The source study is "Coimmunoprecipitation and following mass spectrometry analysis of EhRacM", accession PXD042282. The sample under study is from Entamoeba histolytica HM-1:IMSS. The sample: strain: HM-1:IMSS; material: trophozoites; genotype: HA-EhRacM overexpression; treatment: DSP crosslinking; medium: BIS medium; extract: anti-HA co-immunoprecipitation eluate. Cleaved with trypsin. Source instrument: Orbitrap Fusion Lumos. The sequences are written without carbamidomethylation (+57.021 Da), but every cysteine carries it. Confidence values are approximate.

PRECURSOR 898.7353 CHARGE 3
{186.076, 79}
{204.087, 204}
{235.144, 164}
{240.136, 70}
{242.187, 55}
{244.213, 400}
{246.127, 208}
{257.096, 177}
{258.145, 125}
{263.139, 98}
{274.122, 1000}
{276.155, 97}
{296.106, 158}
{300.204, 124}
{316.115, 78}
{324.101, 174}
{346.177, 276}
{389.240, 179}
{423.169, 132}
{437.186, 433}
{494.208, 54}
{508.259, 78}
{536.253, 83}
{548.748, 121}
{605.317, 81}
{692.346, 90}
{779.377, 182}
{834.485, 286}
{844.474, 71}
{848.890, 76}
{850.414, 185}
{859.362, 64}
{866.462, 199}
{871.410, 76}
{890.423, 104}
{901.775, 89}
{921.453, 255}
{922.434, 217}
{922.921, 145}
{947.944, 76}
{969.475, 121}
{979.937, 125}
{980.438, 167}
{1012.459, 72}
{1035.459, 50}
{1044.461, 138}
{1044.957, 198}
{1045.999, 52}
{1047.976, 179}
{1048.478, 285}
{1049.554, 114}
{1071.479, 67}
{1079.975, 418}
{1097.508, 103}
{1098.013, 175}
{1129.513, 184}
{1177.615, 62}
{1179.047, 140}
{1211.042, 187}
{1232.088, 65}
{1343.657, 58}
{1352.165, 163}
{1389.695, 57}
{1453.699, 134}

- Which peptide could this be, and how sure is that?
  LCYVAEDFNEEM[Oxidation]QKAASSSELEK
Probability: 99%
Also possible: -

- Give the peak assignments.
  276.155 = y2; 389.240 = y3; 605.317 = y5; 692.346 = y6; 779.377 = y7; 850.414 = y8; 921.453 = y9; 1049.554 = y10; 1177.615 = y11; 1453.699 = y13; 848.890 = y15(2+); 922.434 = y16(2+); 979.937 = y17(2+); 1044.461 = y18(2+); 1079.975 = y19(2+); 1129.513 = y20(2+); 1211.042 = y21(2+); 274.122 = b2; 437.186 = b3; 536.253 = b4; 258.145 = y2-18; 1389.695 = y13-64; 890.423 = y16-64(2+); 947.944 = y17-64(2+); 1012.459 = y18-64(2+); 1035.459 = y18-18(2+); 1047.976 = y19-64(2+); 1097.508 = y20-64(2+); 1179.047 = y21-64(2+); 246.127 = a2; 508.259 = a4; 235.144 = int. YV-28; 263.139 = int. YV; 296.106 = int. CY-28; 316.115 = int. AED; 324.101 = int. CY; 423.169 = int. CYV; 494.208 = int. CYVA; 980.438 = y17(2+)+i; 1044.957 = y18(2+)+i; 1048.478 = y19-64(2+)+i; 1098.013 = y20-64(2+)+i

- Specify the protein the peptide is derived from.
  Actin (EHI_107290, P11426), residues 217 to 239; number of other genes with the same peptide: 1.

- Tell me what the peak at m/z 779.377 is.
  The ion y7 gives the peak at m/z 779.377; it corresponds to the last 7 residues (SSSELEK), charge 1+.